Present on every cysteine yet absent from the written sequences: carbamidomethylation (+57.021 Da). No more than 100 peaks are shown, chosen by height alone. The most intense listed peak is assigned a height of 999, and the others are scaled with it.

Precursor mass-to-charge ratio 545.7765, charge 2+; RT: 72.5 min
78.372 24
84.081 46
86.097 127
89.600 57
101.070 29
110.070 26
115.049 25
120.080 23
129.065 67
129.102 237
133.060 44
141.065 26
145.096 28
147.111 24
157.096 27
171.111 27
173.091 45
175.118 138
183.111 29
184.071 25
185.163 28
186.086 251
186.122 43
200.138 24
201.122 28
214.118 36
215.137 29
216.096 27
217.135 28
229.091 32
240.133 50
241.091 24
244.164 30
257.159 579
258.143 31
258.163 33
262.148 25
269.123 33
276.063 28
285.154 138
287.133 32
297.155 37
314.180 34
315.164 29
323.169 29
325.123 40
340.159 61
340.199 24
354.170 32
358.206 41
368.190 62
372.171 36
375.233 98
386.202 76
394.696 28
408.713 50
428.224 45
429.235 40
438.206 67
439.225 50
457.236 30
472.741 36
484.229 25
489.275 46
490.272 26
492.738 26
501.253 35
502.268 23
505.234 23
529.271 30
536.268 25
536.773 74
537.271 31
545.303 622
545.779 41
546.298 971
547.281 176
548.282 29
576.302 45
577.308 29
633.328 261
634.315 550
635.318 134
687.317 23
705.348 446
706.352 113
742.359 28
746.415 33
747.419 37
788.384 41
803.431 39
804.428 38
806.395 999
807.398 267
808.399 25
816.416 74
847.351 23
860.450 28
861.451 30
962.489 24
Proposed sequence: AGGVTASGDLSR
Estimated probability: 99%
Close rivals: -
PTMs: none; Mass error: -2.8 ppm; Bond coverage: 8 of 11; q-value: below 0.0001
Explained peaks: y8 at 806.395, a4 at 257.159, y6 at 634.315, y7 at 705.348, y8 M+1 at 807.398, b3 at 186.086, internal GV-CO at 129.102, b4 at 285.154, y1 at 175.118, y6 M+1 at 635.318, L/I immonium at 86.097, y7 M+1 at 706.352, y3 at 375.233, b5 at 386.202, precursor-H2O^2+ at 536.773, b2 at 129.065, b5-H2O at 368.190, b6-H2O at 439.225, internal GVT-H2O at 240.133, internal TA at 173.091, y8-H2O at 788.384, y3-NH3 at 358.206, precursor^2+ at 545.779, y10-H2O^2+ at 472.741, internal GGV at 214.118, y11-H2O^2+ at 501.253, a4 M+1 at 258.163, precursor-H2O^2+ M+1 at 537.271, internal GVT at 258.143, y5-H2O at 529.271, b6 at 457.236, internal VT-H2O at 183.111, internal GGVT at 315.164, a2 at 101.070, y8-H2O^2+ at 394.696, internal TA-CO at 145.096, internal VT at 201.122, internal ASG at 216.096, internal GV at 157.096, y8 M+2 at 808.399, internal GG at 115.049, y2 at 262.148, y10 at 962.489

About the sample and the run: Recorded for this sample: organism: Synechococcus; treatment: cyanophage infection. Protein cleavage by trypsin. These are HCD spectra acquired on Q Exactive.